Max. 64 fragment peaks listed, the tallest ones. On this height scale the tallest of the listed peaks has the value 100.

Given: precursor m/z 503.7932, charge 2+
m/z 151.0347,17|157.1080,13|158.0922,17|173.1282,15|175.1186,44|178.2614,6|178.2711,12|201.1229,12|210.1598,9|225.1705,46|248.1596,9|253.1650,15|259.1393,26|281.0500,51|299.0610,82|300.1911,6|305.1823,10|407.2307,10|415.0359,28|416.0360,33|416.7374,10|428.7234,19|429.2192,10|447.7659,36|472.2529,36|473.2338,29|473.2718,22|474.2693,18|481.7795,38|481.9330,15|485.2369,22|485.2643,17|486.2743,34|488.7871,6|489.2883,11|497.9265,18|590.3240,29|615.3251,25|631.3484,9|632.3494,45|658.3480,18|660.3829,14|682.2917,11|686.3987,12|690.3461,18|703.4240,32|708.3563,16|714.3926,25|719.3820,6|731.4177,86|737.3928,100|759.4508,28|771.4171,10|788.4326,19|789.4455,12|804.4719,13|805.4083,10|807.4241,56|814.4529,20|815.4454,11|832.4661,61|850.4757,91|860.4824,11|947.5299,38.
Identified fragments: {"175.1186": "y1", "590.3240": "y6", "737.3928": "y7", "850.4757": "y8", "632.3494": "b6", "731.4177": "b7", "832.4661": "b8", "416.7374": "b8^2", "157.1080": "y1-H2O", "158.0922": "y1-NH3", "259.1393": "y2-NH3", "719.3820": "y7-H2O", "253.1650": "b2-NH3", "615.3251": "b6-NH3", "714.3926": "b7-NH3", "814.4529": "b8-H2O", "815.4454": "b8-NH3", "703.4240": "a7", "804.4719": "a8"}
Best match: RIFSGAVTR [confident, 99%]
Modified residues: none | Calculated monoisotopic mass: 1005.5720 Da | Bonds covered: 6 of 8 | Measured neutral mass: 1005.572 Da | Order taken from the database: S4-A6

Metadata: The biological material was derived from Homo sapiens. Keep in mind that nobody digested this sample with a protease before measuring it. Fragmentation mode: CID.